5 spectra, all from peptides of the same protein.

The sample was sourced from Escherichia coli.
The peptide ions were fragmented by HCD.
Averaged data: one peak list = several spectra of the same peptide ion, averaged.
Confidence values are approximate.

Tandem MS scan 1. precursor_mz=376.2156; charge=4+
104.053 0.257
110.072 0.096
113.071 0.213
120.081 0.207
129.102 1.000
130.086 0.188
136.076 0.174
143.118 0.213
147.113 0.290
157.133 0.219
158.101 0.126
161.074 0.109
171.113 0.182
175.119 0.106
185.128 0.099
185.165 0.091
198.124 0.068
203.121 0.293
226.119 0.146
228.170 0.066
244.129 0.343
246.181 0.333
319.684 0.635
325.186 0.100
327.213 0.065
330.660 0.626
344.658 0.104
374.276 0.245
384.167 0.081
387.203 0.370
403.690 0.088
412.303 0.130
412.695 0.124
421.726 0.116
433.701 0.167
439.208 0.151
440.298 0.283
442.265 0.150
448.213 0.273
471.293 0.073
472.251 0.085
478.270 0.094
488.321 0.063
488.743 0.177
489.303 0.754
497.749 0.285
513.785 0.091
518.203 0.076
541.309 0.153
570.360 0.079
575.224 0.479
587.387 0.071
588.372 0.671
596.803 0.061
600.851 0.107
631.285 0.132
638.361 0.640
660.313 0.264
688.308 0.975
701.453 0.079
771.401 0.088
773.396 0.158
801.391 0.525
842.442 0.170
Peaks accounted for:
147.113: y1 +K
246.181: y2 +V
374.276: y3 +K
489.303: y4 +N[Deamidated]
588.372: y5 +V
701.453: y6 +I
600.851: y10++
171.113: b2 +LG
688.308: b6
344.658: b6++
801.391: b7 +I
129.102: y1-H2O
130.086: y1-NH3
228.170: y2-H2O
471.293: y4-H2O
143.118: a2
660.313: a6
773.396: a7
442.265: internal-VN[Deamidated]KV
518.203: internal-MDRD
104.053: imm M
Rank 1: LGMDRDIIVN[Deamidated]KVK
Certainty: very strong, 99%
Also possible: none close

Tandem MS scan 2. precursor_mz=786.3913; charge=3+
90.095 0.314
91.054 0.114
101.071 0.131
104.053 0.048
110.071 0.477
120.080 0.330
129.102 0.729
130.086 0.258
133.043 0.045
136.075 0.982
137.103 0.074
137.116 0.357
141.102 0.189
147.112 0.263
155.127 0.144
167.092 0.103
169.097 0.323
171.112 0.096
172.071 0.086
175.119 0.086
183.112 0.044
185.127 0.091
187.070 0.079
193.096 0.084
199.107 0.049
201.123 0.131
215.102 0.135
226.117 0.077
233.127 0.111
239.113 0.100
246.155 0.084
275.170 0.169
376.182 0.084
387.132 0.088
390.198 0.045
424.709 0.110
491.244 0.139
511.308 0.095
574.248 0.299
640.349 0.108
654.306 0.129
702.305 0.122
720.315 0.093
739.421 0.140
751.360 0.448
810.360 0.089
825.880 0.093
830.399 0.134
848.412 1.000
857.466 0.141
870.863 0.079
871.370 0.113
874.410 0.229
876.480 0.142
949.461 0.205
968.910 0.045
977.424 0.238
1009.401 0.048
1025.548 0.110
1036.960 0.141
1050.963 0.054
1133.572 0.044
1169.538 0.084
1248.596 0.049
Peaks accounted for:
147.112: y1 +K
275.170: y3 +GA
390.198: y4 +D
491.244: y5 +T
654.306: y6 +Y
751.360: y7 +P
376.182: y7++
848.412: y8 +P
424.709: y8++
949.461: y9 +T
1169.538: y11 +GY
857.466: b8
1025.548: b10 +PA
129.102: y1-H2O
130.086: y1-NH3
201.123: y2-NH3
830.399: y8-H2O
141.102: internal-PA-CO
169.097: internal-PA
171.112: internal-TP-CO
172.071: internal-GN
199.107: internal-TP
574.248: internal-PPYTD
101.071: imm Q
104.053: imm M
136.075: imm Y
Rank 1: KVKAQGNMPAYGYTPPYTDGAK
Certainty: very strong, 99%
Also possible: none close

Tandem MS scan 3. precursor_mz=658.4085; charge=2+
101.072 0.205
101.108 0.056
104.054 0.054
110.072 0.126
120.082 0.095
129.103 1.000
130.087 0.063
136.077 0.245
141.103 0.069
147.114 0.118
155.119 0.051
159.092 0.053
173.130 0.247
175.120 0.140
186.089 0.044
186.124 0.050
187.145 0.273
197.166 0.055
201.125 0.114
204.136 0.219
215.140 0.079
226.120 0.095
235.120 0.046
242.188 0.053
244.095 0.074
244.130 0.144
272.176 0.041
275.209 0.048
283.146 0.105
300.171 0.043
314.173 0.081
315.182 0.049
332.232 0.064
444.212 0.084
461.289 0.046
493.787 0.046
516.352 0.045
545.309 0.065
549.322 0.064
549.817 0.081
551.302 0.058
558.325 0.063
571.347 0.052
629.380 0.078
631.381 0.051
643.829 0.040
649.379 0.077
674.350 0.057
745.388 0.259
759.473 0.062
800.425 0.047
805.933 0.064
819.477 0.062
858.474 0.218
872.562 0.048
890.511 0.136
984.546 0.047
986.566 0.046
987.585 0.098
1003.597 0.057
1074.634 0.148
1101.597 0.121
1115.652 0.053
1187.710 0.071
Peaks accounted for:
147.114: y1 +K
275.209: y2 +K
461.289: y3 +W
819.477: y7
890.511: y8 +A
1003.597: y9 +I
1074.634: y10 +A
1187.710: y11 +L
242.188: b2 +KL
129.103: y1-H2O
130.087: y1-NH3
986.566: y9-NH3
493.787: y9-NH3++
101.108: a1
159.092: imm W
Rank 1: KLAIAASSLWKK
Certainty: very strong, 99%
Also possible: none close

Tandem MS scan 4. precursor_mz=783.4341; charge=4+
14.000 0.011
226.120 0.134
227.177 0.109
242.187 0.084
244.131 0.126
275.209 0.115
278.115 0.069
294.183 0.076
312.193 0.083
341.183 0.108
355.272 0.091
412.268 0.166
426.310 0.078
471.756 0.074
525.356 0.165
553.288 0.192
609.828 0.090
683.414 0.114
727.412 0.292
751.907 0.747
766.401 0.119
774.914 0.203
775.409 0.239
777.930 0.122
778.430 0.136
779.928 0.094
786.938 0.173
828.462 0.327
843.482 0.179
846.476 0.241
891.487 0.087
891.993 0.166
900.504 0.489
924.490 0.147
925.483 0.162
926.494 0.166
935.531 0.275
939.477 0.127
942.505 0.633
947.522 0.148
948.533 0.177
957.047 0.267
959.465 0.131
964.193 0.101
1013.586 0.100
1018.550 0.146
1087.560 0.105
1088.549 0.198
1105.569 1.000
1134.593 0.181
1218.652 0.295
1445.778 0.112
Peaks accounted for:
275.209: y2 +KK
412.268: y3 +H
525.356: y4 +L
727.412: y6 +SD
828.462: y7 +T
942.505: y8 +N
471.756: y8++
1105.569: y9 +Y
553.288: y9++
1218.652: y10 +L
609.828: y10++
1445.778: y12 +NL
935.531: y16++
242.187: b2 +KL
355.272: b3 +L
426.310: b4 +A
683.414: b7 +EAG
846.476: b8 +Y
947.522: b9 +T
786.938: b15++
843.482: b16++ +I
900.504: b17++ +N
957.047: b18++ +L
1013.586: b19++ +L
924.490: y8-H2O
925.483: y8-NH3
1087.560: y9-H2O
1088.549: y9-NH3
777.930: b15-H2O++
778.430: b15-NH3++
891.993: b17-NH3++
948.533: b18-NH3++
227.177: internal-LL
244.131: internal-DK
278.115: internal-YN
294.183: internal-PLT-H2O
312.193: internal-PLT
341.183: internal-DKP
926.494: y8-NH3 iso1
Rank 1: KLLAEAGYTADKPLTINLLYNTSDLHKK
Certainty: very strong, 99%
Also possible: none close

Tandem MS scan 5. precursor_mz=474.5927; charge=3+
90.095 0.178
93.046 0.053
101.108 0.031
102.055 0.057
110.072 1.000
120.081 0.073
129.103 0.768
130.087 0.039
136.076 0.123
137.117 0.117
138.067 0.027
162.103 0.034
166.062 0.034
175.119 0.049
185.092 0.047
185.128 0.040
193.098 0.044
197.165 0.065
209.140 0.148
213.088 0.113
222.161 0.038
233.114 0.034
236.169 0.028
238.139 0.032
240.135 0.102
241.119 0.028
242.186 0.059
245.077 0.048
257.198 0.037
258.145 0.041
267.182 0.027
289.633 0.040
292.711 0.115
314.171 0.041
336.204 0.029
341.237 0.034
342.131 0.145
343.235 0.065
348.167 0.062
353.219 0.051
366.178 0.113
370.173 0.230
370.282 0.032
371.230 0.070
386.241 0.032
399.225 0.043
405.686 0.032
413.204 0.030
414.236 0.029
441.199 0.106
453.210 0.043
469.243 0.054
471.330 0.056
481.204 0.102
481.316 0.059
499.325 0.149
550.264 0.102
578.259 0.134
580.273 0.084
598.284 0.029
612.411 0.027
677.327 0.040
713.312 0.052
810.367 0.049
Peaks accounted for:
233.114: y2 +VD
370.173: y3 +H
469.243: y4 +V
598.284: y5 +E
713.312: y6 +D
810.367: y7 +P
405.686: y7++
242.186: b2 +LK
370.282: b3 +K
499.325: b4 +E
612.411: b5 +I
580.273: y5-H2O
481.316: b4-H2O
471.330: a4
336.204: internal-VHV
342.131: internal-PDE
348.167: internal-EVH-H2O
353.219: internal-KEI-H2O
366.178: internal-EVH
371.230: internal-KEI
386.241: internal-KKE
441.199: internal-PDEV
481.204: internal-DEVH
578.259: internal-PDEVH
677.327: internal-PDEVHV
101.108: imm K
102.055: imm E
110.072: imm H
Rank 1: LKKEIPDEVHVD
Certainty: very strong, 99%
Also possible: none close

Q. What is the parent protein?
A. Periplasmic oligopeptide-binding protein OppA (oppA, P23843).

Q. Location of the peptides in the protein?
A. LKKEIPDEVHVD (282-293), LGMDRDIIVNKVK (321-333), KVKAQGNMPAYGYTPPYTDGAK (331-352), KLLAEAGYTADKPLTINLLYNTSDLHKK (372-399), KLAIAASSLWKK (399-410).

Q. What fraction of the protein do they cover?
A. 83 of its 543 residues (15%).